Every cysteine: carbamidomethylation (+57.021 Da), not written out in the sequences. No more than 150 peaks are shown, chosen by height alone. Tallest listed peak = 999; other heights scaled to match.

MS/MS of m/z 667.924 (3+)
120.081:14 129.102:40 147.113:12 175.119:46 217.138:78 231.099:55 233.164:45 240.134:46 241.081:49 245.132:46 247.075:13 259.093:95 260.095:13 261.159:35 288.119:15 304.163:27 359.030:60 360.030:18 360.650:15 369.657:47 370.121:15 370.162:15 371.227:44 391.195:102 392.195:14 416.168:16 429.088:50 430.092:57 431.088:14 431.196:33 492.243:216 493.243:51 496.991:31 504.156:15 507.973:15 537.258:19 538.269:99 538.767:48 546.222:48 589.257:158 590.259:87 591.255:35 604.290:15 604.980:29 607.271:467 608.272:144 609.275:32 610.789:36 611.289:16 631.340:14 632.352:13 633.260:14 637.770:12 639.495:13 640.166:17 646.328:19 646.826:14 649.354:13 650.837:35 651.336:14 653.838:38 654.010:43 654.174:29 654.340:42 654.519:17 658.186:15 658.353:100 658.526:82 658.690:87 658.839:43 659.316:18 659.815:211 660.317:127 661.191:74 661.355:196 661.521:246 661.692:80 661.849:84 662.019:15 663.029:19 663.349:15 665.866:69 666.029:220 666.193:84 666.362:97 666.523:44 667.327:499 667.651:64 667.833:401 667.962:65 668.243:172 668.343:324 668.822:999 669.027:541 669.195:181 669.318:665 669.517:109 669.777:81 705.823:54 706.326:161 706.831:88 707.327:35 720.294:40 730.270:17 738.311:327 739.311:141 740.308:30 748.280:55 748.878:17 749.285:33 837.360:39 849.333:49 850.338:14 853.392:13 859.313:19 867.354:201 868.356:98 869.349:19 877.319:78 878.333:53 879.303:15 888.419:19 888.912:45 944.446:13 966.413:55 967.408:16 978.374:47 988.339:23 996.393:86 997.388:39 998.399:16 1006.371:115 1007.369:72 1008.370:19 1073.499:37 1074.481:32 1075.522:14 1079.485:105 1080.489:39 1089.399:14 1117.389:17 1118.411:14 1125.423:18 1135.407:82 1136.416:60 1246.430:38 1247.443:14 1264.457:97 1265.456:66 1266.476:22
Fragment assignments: y1 (175.119), y2 (304.163), y3 (391.195), y4 (492.243), y5 (607.271), y6 (738.311), y6 2+ (369.657), y7 (867.354), y8 (996.393), y9 (1125.423), y15 2+ (879.303), b2 (245.132), b4 (431.196), b5 (546.222), b6 (633.260), b7 (748.280), b8 (877.319), b9 (1006.371), b10 (1135.407), b11 (1264.457), y5-H2O (589.257), y6-H2O (720.294), y6-H2O 2+ (360.650), y7-H2O (849.333), y8-H2O (978.374), b7-H2O (730.270), b8-H2O (859.313), b9-H2O (988.339), b10-H2O (1117.389), b11-H2O (1246.430), a2 (217.138), EE-CO internal (231.099), EE-H2O internal (241.081), MD internal (247.075), EE internal (259.093), EE internal 13C (260.095), y6 2+ 13C (370.162), y3 13C (392.195), y4 13C (493.243), y5-H2O 13C (590.259), y5 13C (608.272), y5 13C2 (609.275), y6 13C (739.311), y6 13C2 (740.308), b7 13C (749.285), y7-H2O 13C (850.338), y7 13C (868.356), y8 13C (997.388), y8 13C2 (998.399), b9 13C (1007.369), b9 13C2 (1008.370), b10 13C (1136.416), b11-H2O 13C (1247.443), b11 13C (1265.456)
Potential peptides:
1) MLGEDSDEEEEMDTSER, 0.99
Mods: none
Formula: C76H120N20O39S2
Bonds covered: 14 of 16
Protein: Kanadaptin (SLC4A1AP, Q9BWU0)
Protein positions: 253-269
Residues the ladder does not order: M1-L2, G3-E4

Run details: The sample was taken from Homo sapiens. Digest: trypsin. Fragmentation used: HCD.